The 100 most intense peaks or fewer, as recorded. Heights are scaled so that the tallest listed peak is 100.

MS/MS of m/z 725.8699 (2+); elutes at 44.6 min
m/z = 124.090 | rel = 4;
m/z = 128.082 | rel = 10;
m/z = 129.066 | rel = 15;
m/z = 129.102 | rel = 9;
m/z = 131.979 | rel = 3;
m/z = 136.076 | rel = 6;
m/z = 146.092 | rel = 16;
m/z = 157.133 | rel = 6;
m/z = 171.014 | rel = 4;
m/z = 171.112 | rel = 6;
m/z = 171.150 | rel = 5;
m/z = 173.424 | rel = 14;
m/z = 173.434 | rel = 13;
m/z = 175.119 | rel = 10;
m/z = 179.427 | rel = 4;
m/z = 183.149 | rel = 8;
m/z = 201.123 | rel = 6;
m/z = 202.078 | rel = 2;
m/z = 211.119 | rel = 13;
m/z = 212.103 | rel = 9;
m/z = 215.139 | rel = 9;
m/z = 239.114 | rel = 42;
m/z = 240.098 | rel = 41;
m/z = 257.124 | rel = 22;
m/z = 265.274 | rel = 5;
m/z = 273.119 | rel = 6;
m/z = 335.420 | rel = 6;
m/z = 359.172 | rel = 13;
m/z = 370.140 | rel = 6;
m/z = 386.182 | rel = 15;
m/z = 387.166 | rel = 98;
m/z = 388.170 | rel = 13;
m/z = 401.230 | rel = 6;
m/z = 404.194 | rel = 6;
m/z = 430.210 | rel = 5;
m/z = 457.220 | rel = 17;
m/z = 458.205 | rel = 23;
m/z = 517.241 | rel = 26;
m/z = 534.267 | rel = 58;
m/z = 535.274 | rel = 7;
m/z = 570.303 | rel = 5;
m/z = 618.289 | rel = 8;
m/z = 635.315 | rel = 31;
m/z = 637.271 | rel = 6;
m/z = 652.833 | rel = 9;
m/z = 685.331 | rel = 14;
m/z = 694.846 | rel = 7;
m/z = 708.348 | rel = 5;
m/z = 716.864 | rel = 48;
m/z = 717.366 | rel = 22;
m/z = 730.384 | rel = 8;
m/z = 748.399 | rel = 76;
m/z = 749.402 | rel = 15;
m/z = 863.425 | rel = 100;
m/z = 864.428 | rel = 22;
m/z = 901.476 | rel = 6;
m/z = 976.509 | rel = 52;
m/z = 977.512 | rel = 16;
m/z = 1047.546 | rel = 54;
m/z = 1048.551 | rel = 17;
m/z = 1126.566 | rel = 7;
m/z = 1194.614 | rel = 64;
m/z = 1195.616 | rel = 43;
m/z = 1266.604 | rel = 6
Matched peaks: y(4) (534.267) | y(5) +T (635.315) | y(6) +L (748.399) | y(7) +D (863.425) | y(8) +I (976.509) | y(9) +A (1047.546) | y(10) +F (1194.614) | b(2) +QQ (257.124) | b(3) +F (404.194) | y(2)-NH3 (273.119) | y(4)-NH3 (517.241) | y(5)-NH3 (618.289) | y(6)-H2O (730.384) | y(11)-H2O^2 (652.833) | b(2)-H2O (239.114) | b(2)-NH3 (240.098) | b(3)-H2O (386.182) | b(3)-NH3 (387.166) | b(4)-H2O (457.220) | b(4)-NH3 (458.205) | b(5)-H2O (570.303) | b(6)-H2O (685.331) | precursor-H2O^2 (716.864) | int(LT) (215.139) | int(PFR) (401.230) | b(3)-NH3+i (388.170) | y(4)+i (535.274) | precursor-H2O^2+i (717.366) | y(6)+i (749.402) | y(7)+i (864.428) | y(8)+i (977.512) | y(9)+i (1048.551) | y(10)+i (1195.616)
Candidate peptides:
1. QQFAIDLTPFRD 0.99
Modified residues: none; Mass error: +0.0 ppm; Matched intensity: 81%; Backbone bonds with an ion: 7 of 11; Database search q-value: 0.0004; Observed mass: 1449.725 Da

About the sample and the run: The proteins were cleaved with trypsin. Mass spectrometer: Orbitrap Fusion. Fragmentation method: HCD.